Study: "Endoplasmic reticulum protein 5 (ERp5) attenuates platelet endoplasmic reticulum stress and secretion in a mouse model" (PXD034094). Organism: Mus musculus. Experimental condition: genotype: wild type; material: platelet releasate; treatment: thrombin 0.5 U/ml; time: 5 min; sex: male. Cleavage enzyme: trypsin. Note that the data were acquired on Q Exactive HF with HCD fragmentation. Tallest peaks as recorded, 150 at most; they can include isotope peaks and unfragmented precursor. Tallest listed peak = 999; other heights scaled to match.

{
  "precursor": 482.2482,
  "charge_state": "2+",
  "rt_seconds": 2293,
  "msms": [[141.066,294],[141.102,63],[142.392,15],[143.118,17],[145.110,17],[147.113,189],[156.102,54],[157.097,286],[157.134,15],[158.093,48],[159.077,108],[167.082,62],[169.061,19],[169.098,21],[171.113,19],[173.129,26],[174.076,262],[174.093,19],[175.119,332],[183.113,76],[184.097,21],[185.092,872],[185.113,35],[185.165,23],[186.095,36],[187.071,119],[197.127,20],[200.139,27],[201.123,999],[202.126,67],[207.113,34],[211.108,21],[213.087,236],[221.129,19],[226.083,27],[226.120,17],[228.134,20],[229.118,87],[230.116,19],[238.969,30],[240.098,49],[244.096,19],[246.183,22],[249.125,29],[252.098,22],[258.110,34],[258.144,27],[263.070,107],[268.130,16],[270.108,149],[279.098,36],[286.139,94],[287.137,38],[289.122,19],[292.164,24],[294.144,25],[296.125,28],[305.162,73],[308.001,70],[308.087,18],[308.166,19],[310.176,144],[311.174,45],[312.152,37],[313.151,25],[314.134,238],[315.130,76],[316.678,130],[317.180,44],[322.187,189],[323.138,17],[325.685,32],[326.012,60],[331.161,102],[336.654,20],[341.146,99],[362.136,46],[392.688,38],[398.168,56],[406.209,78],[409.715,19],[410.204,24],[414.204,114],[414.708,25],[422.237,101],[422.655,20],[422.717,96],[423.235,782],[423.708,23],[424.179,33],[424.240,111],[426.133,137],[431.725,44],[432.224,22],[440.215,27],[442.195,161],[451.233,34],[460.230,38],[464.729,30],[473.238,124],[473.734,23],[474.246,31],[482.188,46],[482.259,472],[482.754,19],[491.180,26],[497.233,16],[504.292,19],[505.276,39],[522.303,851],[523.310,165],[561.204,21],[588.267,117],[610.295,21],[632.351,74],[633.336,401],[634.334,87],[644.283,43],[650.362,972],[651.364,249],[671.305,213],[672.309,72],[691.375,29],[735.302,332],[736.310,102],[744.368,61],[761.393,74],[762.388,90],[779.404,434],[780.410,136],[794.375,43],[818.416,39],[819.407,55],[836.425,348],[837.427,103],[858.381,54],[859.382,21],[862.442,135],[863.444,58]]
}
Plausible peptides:
- (+26)-TGEQVTFR (confidence 0.85)
Modifications: an acetaldehyde adduct on the N-terminus; Calculated monoisotopic mass: 962.4821 Da; Share of listed intensity explained: 63%; Measured neutral mass: 962.482 Da
Identified fragments:
* 175.119 = y(1)+
* 322.187 = y(2)+
* 423.235 = y(3)+
* 522.303 = y(4)+
* 650.362 = y(5)+
* 325.685 = y(5)++
* 779.404 = y(6)+
* 836.425 = y(7)+
* 185.092 = b(2)+
* 314.134 = b(3)+
* 442.195 = b(4)+
* 158.093 = y(1)-NH3+
* 305.162 = y(2)-NH3+
* 406.209 = y(3)-NH3+
* 504.292 = y(4)-H2O+
* 505.276 = y(4)-NH3+
* 632.351 = y(5)-H2O+
* 633.336 = y(5)-NH3+
* 316.678 = y(5)-H2O++
* 761.393 = y(6)-H2O+
* 818.416 = y(7)-H2O+
* 819.407 = y(7)-NH3+
* 409.715 = y(7)-H2O++
* 410.204 = y(7)-NH3++
* 167.082 = b(2)-H2O+
* 296.125 = b(3)-H2O+
* 424.179 = b(4)-H2O+
* 157.097 = a(2)+
* 286.139 = a(3)+
* 473.238 = precursor-H2O++
* 473.734 = precursor-NH3++
* 159.077 = int(GE-CO)
* 169.061 = int(GE-H2O)
* 173.129 = int(VT-CO)
* 183.113 = int(VT-H2O)
* 187.071 = int(GE)
* 200.139 = int(QV-CO)
* 201.123 = int(VT)
* 221.129 = int(TF-CO)
* 228.134 = int(QV)
* 230.116 = int(EQ-CO)
* 240.098 = int(EQ-H2O)
* 249.125 = int(TF)
* 258.110 = int(EQ)
* 315.130 = int(GEQ)
* 186.095 = b(2)+ isotope
* 202.126 = int(VT) isotope
* 317.180 = y(5)-H2O++ isotope
* 424.240 = y(3)+ isotope
* 523.310 = y(4)+ isotope
* 634.334 = y(5)-NH3+ isotope
* 651.364 = y(5)+ isotope
* 780.410 = y(6)+ isotope
* 837.427 = y(7)+ isotope